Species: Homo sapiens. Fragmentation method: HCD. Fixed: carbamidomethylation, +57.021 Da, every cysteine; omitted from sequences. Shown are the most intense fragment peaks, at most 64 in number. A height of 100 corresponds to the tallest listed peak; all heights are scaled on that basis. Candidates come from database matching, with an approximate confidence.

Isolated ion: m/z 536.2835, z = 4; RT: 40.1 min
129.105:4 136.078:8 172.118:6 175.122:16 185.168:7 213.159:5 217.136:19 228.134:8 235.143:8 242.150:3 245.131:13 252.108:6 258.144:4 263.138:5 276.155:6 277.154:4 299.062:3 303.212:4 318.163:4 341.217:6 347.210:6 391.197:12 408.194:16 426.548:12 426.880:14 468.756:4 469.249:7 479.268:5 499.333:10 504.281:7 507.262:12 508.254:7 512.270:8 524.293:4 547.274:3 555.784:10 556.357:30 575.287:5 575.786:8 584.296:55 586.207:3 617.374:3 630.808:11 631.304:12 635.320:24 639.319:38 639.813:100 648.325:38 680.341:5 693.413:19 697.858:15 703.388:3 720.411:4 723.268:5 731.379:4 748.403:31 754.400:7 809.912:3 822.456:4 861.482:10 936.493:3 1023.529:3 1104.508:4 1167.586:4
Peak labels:
y2 +KR	303.21
y4 +PV	499.33
y5 +G	556.36
y6 +H	693.41
y6++	347.21
y7 +E	822.46
y8 +N	936.49
y8++	468.76
y9 +S	1023.53
y9++	512.27
y10++ +S	555.78
y11 +G	1167.59
y11++	584.30
y12++ +Q	648.33
y13++ +V	697.86
y14++ +L	754.40
b2 +ML	245.13
b3 +Y	408.19
b4 +V	507.26
b5 +Q	635.32
b6 +L	748.40
y10-NH3++	547.27
y11-H2O++	575.29
y11-NH3++	575.79
y12-H2O++	639.32
y12-NH3++	639.81
y15-NH3++	809.91
b6-NH3	731.38
a2	217.14
a4	479.27
a6	720.41
internal-LV	213.16
internal-VQ	228.13
internal-YV-CO	235.14
internal-QL	242.15
internal-YV	263.14
internal-LY	277.15
internal-VQL	341.22
internal-YVQ	391.20
internal-LYVQ	504.28
Best match: MLYVQLVQGSSNEHGPVKR
Confidence: 0.99
Could also be: none
Precursor mass error: -0.1 ppm
Matched intensity: 77%
Backbone bonds with an ion: 15 of 18
Organism: Homo sapiens
Order taken from the database: M1-L2, P16-V17, K18-R19